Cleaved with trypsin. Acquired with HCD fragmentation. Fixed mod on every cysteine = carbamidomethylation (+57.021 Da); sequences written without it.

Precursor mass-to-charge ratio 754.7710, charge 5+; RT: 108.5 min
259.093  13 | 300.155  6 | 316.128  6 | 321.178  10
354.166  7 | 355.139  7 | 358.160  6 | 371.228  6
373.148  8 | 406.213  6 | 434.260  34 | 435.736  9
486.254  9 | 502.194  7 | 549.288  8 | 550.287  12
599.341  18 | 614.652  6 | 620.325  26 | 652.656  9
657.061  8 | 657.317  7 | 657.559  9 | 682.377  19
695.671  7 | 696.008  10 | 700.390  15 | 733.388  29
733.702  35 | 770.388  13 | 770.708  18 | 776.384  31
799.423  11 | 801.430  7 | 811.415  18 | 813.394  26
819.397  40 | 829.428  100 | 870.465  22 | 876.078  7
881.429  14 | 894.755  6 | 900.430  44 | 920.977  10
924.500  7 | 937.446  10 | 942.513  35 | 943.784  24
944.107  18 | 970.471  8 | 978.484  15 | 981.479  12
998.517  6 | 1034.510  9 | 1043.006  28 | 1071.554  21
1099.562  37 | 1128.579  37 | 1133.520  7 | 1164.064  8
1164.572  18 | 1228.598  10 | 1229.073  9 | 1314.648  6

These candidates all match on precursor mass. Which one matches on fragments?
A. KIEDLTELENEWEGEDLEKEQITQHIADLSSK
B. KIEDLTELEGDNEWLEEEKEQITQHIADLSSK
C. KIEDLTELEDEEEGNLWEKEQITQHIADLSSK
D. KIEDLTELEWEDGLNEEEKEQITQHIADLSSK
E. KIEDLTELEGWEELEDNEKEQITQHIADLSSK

Choice E (KIEDLTELEGWEELEDNEKEQITQHIADLSSK). b and y ions with a match: 21 for A, 20 for B, 18 for C, 18 for D and 30 for E.

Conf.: 0.99
Fragment assignments:
259.09  int(EE)
300.16  int(LEG)
316.13  int(WE)
321.18  y3
355.14  int(EGW-18)
358.16  int(IED)
371.23  b3
373.15  int(EGW)
406.21  b7-18^2
434.26  y4
435.74  y8^2
486.25  b4
502.19  int(EGWE)
549.29  y5
550.29  y10^2
599.34  b5
620.33  y6
652.66  y17^3
682.38  b6-18
695.67  y18^3
696.01  y18^3 isotope
700.39  b6
776.38  y20^3
799.42  y14^2
801.43  a7
811.42  b7-18
819.40  y21^3
829.43  b7
870.47  y8
881.43  y22^3
900.43  y23^3
920.98  y16^2
924.50  b8-18
942.51  b8
978.48  y17^2
998.52  y9
1034.51  y18-17^2
1043.01  y18^2
1071.55  b9
1099.56  y10
1128.58  b10
1164.06  y20^2
1164.57  y20^2 isotope
1228.60  y21^2
1314.65  b11